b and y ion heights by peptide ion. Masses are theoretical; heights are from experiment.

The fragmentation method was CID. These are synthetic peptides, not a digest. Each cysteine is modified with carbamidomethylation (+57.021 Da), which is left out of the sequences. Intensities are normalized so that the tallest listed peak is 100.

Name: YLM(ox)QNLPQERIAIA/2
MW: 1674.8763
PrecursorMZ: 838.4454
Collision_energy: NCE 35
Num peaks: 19
424.19 1 b3
543.36 3 y5
552.25 1 b4
645.32 5 b10^2+
666.29 3 b5
672.40 4 y6
700.37 3 y12^2+
701.86 13 b11^2+
737.38 84 b12^2+
779.38 18 b6
793.92 100 b13^2+
800.46 1 y7
897.52 22 y8
1010.60 3 y9
1124.64 2 y10
1133.53 2 b9
1252.70 1 y11
1289.63 1 b10
1473.75 1 b12

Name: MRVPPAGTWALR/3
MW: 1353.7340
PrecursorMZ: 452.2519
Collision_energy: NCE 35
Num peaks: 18
242.64 29 b4^2+
273.16 29 y4^2+
288.20 29 y2
291.17 43 b5^2+
323.69 29 y5^2+
326.68 57 b6^2+
352.20 29 y6^2+
355.19 14 b7^2+
359.24 86 y3
387.22 29 b3
405.72 100 b8^2+
484.27 14 b4
498.76 57 b9^2+
534.28 43 b10^2+
545.32 71 y4
590.82 14 b11^2+
652.36 57 b6
703.39 14 y6

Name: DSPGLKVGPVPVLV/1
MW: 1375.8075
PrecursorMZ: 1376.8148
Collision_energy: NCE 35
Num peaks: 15
427.29 4 y4
470.22 2 b5
598.32 2 b6
680.43 4 y7
697.39 16 b7
754.41 5 b8
779.50 7 y8
907.60 10 y9
950.53 17 b10
1020.68 3 y10
1077.70 12 y11
1146.65 15 b12
1174.76 29 y12
1259.74 19 b13
1261.79 100 y13

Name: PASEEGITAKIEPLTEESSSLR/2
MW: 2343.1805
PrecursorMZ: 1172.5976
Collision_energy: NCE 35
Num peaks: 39
385.17 2 b4
514.21 5 b5
549.30 8 y5
571.24 5 b6
678.34 8 y6
684.32 8 b7
780.42 1 y14^2+
785.37 5 b8
807.38 5 y7
830.94 1 y15^2+
833.93 2 b16^2+
856.40 9 b9
887.48 1 y16^2+
908.43 9 y8
915.99 8 y17^2+
980.52 13 y18^2+
984.50 15 b10
985.48 6 b19^2+
1021.52 5 y9
1045.04 4 y19^2+
1085.54 2 b21^2+
1088.55 16 y20^2+
1097.58 32 b11
1118.57 100 y10
1124.07 4 y21^2+
1226.63 44 b12
1247.61 70 y11
1360.70 63 y12
1436.76 4 b14
1488.79 42 y13
1537.81 3 b15
1559.83 25 y14
1660.88 40 y15
1666.85 5 b16
1773.96 3 y16
1795.90 5 b17
1830.98 9 y17
1882.93 1 b18
1960.02 1 y18

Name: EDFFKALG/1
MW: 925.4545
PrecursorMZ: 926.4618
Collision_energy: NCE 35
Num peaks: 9
388.26 4 y4
392.15 6 b3
535.32 3 y5
539.21 11 b4
667.31 12 b5
682.39 14 y6
738.35 49 b6
797.42 2 y7
851.43 100 b7

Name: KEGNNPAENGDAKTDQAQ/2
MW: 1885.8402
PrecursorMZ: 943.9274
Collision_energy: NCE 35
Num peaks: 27
346.17 10 y3
429.21 4 b4
461.20 9 y4
543.25 14 b5
562.25 16 y5
640.30 6 b6
663.31 7 b13^2+
672.80 11 y13^2+
690.34 14 y6
711.34 5 b7
729.83 9 y14^2+
761.38 100 y7
771.34 31 b15^2+
815.36 3 y16^2+
840.38 52 b8
870.89 11 b17^2+
876.41 11 y8
879.88 56 y17^2+
933.43 46 y9
1011.45 8 b10
1047.47 43 y10
1126.48 30 b11
1176.51 18 y11
1325.61 18 b13
1344.60 15 y13
1541.68 22 b15
1629.71 4 y16